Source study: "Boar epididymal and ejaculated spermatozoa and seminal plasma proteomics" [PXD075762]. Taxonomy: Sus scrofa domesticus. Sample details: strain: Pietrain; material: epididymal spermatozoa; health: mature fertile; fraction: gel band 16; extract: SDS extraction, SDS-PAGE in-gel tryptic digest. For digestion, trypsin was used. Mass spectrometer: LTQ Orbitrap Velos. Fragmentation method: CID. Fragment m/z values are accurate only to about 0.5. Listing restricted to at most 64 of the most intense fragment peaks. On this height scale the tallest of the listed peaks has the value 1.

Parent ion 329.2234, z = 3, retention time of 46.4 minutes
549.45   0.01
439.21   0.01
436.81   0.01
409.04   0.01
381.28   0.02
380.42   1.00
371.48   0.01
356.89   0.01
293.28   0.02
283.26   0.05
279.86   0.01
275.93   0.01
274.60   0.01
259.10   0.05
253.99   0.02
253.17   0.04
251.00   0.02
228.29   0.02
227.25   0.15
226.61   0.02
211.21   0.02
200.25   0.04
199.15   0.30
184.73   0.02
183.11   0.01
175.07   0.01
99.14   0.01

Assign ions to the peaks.
380.42 [y6++], 227.25 [b2+], 283.26 [b5++], 199.15 [a2+]

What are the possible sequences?
LLPLKFVR
Match probability: 0.99